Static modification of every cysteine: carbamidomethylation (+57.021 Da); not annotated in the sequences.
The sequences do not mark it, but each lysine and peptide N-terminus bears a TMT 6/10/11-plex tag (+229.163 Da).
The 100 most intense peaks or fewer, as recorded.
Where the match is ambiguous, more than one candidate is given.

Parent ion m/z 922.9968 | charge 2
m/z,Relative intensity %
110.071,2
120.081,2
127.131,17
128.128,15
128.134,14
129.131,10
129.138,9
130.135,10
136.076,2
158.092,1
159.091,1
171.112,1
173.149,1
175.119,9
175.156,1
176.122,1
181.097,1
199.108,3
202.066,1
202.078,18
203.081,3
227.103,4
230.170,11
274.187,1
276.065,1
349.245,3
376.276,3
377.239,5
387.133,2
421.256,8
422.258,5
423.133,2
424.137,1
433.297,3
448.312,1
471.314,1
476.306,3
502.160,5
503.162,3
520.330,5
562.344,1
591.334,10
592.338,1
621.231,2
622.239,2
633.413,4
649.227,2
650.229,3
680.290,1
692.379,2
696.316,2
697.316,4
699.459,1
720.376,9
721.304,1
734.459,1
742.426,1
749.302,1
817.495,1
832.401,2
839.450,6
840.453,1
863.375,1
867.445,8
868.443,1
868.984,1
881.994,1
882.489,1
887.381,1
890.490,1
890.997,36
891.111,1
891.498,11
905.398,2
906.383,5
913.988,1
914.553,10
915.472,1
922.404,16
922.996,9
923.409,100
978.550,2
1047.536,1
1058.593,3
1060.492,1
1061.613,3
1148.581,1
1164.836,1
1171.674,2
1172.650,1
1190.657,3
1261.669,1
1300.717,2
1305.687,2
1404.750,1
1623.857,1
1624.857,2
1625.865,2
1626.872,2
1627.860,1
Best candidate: FVDEFPM(ox)TISGK
Estimated probability: 99%
Elemental formula: C79[13C]8H135N15[15N]2O24S; Calculated monoisotopic mass: 1843.9796 Da; Backbone bonds with an ion: 10 of 11
What each peak is:
- 376.276: y1
- 433.297: y2
- 520.330: y3
- 633.413: y4
- 734.459: y5
- 978.550: y7
- 377.239: b1
- 476.306: b2
- 591.334: b3
- 720.376: b4
- 867.445: b5
- 817.495: y6-CH4SO
- 914.553: y7-CH4SO
- 1061.613: y8-CH4SO
- 1190.657: y9-CH4SO
- 1305.687: y10-CH4SO
- 1404.750: y11-CH4SO
- 1047.536: b7-CH4SO
- 1148.581: b8-CH4SO
- 1261.669: b9-CH4SO
- 349.245: a1
- 448.312: a2
- 692.379: a4
- 839.450: a5
- 890.997: parent-CH4SO²⁺
- 913.988: parent-H2O²⁺
- 922.996: parent²⁺
- 120.081: imm F
- 230.170: intact tag
- 127.131: reporter
- 128.128: reporter
- 128.134: reporter
- 129.131: reporter
- 129.138: reporter
- 130.135: reporter
- 592.338: b3 13C
- 840.453: a5 13C
- 868.443: b5 13C
- 891.498: parent-CH4SO²⁺ 13C

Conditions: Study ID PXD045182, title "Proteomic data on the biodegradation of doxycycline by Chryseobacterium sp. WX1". This one is from Chryseobacterium sp. P567. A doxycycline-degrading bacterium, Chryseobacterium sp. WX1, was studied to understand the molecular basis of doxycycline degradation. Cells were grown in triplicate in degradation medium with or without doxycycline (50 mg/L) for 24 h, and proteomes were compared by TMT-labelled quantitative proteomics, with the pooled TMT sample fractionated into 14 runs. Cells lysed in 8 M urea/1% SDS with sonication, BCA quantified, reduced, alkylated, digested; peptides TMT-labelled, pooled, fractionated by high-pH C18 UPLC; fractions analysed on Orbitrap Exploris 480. Conditions of this sample: strain: WX1; material: cells; time: 24 h; medium: doxycycline degradation medium. Proteins were cut into peptides with trypsin. Instrument used: Orbitrap Exploris 480. Fragmentation used: HCD.